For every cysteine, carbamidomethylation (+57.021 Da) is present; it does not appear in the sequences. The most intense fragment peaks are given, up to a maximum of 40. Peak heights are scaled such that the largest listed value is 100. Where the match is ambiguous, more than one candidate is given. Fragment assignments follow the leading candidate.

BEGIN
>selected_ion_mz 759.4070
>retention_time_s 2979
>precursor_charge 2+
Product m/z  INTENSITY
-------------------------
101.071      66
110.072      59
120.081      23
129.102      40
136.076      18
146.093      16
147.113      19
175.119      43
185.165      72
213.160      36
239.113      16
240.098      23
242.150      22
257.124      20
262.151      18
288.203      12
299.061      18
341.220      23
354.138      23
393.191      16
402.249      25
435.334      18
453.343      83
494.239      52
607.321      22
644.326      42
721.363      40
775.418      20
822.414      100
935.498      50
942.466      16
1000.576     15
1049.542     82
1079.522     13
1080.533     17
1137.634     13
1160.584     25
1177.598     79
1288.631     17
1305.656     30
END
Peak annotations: 175.119 = y1 +R | 262.151 = y2 +S | 393.191 = y3 +M | 494.239 = y4 +T | 607.321 = y5 +I | 721.363 = y6 +N | 822.414 = y7 +T | 935.498 = y8 +L | 1049.542 = y9 +N | 1177.598 = y10 +Q | 1305.656 = y11 +Q | 213.160 = b2 +VL | 341.220 = b3 +Q | 1160.584 = y10-NH3 | 1288.631 = y11-NH3 | 644.326 = y11-H2O++ | 185.165 = a2 | 242.150 = int LQ | 257.124 = int QQ | 101.071 = immonium Q
Candidate peptides:
#1 VLQQNLTNITMSR | confident, 99%
Calculated mass: 1516.8032 Da
Error: -2.4 ppm
Protein's organism: Homo sapiens

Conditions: The sample was obtained from Homo sapiens. Peptide fragmentation: HCD.